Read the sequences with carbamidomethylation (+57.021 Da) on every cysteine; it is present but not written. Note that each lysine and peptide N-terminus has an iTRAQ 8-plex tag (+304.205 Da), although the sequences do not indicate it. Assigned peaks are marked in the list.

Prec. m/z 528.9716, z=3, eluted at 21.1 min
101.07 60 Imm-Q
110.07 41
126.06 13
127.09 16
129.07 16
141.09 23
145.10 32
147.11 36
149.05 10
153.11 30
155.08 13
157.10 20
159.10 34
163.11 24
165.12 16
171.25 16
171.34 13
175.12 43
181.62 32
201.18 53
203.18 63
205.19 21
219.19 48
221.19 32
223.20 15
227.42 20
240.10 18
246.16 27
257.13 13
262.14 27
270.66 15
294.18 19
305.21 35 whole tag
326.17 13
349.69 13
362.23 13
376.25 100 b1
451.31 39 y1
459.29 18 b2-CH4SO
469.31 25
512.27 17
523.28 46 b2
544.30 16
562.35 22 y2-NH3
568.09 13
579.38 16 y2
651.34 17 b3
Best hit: AM[Oxidation]QQQVQK
Probability correct: 0.98
PTMs: oxidation on M2; Formula: C53[13C]14H117N19[15N]2O20S; Calculated mass: 1583.8915 Da; Mass error: +0.9 ppm; Matched intensity: 28%; Bonds covered: 5 of 7; Residues the ladder does not order: Q4-V6

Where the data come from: Species of origin: Capra hircus. The sample: strain: Anhui white goat; material: ovary; itraq mix: prepubertal and pubertal ovaries. Proteolysis was carried out with trypsin. For these measurements the instrument was Q Exactive HF.